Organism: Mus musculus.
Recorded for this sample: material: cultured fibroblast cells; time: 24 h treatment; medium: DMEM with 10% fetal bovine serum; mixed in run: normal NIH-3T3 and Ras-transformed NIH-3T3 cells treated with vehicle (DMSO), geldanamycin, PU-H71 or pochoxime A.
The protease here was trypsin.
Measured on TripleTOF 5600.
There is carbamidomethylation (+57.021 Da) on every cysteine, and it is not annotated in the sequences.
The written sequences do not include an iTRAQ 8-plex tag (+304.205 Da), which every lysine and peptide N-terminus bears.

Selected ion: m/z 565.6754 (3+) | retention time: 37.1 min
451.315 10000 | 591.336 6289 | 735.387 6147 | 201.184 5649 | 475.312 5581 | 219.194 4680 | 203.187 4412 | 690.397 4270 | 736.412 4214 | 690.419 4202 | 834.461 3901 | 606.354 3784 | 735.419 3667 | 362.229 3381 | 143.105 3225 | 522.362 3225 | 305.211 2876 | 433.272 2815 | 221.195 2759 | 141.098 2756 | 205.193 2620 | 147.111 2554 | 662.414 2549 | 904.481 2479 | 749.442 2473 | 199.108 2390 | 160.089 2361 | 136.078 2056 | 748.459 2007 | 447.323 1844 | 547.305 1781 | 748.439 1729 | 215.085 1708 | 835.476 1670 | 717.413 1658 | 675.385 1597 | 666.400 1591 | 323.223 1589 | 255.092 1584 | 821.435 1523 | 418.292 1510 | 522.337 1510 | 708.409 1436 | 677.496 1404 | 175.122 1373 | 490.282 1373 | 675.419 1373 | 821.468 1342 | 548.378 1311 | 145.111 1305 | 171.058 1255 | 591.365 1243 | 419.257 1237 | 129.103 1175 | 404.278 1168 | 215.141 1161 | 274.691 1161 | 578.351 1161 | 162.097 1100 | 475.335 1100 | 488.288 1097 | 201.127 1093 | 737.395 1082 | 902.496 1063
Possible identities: {"GLMEVLPEAK": "90%"}
Monoisotopic mass: 1693.9898 Da | Mass error: +8.6 ppm | Bonds covered: 8 of 9 | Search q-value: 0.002 | From protein: ADP-ribosylhydrolase ARH1 (Adprh, P54923) | Protein's organism: Mus musculus | Measured neutral mass: 1694.004 Da | Residues the ladder does not order: P7-E8
Identified fragments: 305.211: cleaved tag, 362.229: b1, 447.323: a2, 451.315: y1, 475.312: b2, 522.362: y2, 578.351: a3, 606.354: b3, 735.387: b4, 748.459: y4, 834.461: b5